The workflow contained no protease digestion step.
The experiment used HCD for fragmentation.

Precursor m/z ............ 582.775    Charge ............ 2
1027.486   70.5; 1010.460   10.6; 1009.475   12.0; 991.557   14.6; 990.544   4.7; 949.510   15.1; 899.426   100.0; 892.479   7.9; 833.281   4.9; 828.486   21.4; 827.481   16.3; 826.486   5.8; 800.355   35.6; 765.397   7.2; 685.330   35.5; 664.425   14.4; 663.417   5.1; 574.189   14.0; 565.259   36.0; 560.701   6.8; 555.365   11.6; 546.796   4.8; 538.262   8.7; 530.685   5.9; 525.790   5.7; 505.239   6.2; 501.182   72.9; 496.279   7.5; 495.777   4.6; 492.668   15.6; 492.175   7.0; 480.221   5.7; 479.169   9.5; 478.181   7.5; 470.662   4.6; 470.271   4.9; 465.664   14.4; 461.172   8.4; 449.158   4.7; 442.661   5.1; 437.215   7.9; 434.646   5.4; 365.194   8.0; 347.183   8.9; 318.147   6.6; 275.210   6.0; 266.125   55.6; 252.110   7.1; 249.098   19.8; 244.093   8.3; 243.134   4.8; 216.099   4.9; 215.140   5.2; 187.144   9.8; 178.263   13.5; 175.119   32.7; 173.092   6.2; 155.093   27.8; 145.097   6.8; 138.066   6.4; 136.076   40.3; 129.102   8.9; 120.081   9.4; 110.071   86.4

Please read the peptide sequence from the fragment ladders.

For precursor m/z 582.775 and charge 2+: neutral mass 1163.535 Da.

y ions, from the C-terminus, starting at water plus a proton (19.018):
y1 175.119: +156.101 = R
y3 437.215: +262.096 = a gap consistent with D + F, or M + M
y4 538.262: +101.047 = T
y5 685.330: +147.068 = F
y6 800.355: +115.025 = D
y7 899.426: +99.071 = V
y8 1027.486: +128.060 = Q
Going from the last y ion to the whole peptide (MH+): 137.06 = H

b ladder, read from the N-terminal end, beginning with a proton (1.007):
b2 266.125: +265.118 = a gap consistent with H + Q
b3 365.194: +99.069 = V
b4 480.221: +115.027 = D

From these steps alone: HQVDFT[262.096]R.

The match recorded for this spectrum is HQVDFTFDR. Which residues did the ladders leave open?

262.096: FD, 262.095 by calculation
Total: 1163.536 Da calculated, 1163.535 Da from the precursor.

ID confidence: 99%
Fragment matches: imm(H) (110.071), imm(F) (120.081), y1 (175.119), b2-NH3 (249.098), b2 (266.125), b3-H2O (347.183), b3 (365.194), y3 (437.215), b4 (480.221), y8-H2O^2 (505.239), y4 (538.262), y5 (685.330), y6 (800.355), y7 (899.426), y8-H2O (1009.475), y8-NH3 (1010.460), y8 (1027.486)